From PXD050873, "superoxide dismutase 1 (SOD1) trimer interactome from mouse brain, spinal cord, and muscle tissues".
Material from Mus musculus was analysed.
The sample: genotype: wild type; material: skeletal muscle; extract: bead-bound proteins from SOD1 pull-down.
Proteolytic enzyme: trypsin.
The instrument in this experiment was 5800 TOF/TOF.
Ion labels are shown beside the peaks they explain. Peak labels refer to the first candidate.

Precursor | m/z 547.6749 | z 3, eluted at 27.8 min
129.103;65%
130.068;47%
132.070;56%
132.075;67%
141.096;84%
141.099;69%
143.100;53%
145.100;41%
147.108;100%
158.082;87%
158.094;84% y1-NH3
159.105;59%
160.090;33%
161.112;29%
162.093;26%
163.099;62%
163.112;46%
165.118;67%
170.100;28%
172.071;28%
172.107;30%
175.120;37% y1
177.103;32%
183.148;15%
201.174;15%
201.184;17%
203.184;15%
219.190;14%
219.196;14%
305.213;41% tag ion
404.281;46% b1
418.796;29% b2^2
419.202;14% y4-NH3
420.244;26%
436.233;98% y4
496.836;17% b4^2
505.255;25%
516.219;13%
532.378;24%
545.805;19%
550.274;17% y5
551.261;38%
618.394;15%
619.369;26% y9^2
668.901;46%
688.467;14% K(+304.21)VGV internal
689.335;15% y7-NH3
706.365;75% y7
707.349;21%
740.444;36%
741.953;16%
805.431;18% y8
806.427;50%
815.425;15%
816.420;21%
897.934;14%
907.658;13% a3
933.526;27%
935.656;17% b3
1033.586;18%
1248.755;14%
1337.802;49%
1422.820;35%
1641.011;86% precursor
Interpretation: (+304.21)-VK(+304.21)VGVNGFGR - 0.99
Elemental formula: C60[13C]14H125N21[15N]2O18 | Error: +2.8 ppm | Backbone bonds with an ion: 7 of 9 | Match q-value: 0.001